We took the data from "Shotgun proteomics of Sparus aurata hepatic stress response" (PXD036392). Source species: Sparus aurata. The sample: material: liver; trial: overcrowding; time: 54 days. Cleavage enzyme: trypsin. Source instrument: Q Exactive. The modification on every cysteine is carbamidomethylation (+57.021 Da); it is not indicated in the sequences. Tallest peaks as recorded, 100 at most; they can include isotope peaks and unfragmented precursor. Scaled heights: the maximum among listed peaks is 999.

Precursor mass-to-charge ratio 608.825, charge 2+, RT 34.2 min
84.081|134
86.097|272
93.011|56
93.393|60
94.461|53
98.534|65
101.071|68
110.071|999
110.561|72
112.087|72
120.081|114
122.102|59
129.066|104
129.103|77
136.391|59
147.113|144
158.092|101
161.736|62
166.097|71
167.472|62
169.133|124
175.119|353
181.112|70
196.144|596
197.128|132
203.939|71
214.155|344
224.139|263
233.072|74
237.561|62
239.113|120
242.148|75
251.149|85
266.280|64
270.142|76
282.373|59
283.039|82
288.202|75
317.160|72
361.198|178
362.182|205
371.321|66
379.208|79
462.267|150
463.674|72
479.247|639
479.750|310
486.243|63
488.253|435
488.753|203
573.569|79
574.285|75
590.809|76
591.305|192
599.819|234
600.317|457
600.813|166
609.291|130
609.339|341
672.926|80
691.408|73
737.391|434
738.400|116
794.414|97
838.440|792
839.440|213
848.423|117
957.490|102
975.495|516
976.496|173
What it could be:
1. QIHTQFSSLR [firm]
Modifications: none; Chemical formula: C53H85N17O16; Calculated mass: 1215.6360 Da; Intensity explained: 67%; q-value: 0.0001; Organism: Sparus aurata
Labelled peaks: {"110.071": "imm. H", "838.440": "y7", "479.247": "y8-18^2", "975.495": "y8", "600.317": "prec-17^2", "488.253": "y8^2", "737.391": "y6", "175.119": "y1", "214.155": "a2", "479.750": "y8-18^2 13C", "86.097": "imm. L/I", "224.139": "b2-18", "599.819": "prec-18^2", "839.440": "y7 13C", "362.182": "b3-17", "488.753": "y8^2 13C", "361.198": "b3-18", "976.496": "y8 13C", "600.813": "prec-17^2 13C", "462.267": "y4", "239.113": "HT internal", "738.400": "y6 13C", "120.081": "imm. F", "957.490": "y8-18", "158.092": "y1-17", "251.149": "IH internal", "379.208": "b3", "242.148": "b2", "288.202": "y2", "112.087": "imm. R-17", "101.071": "a1"}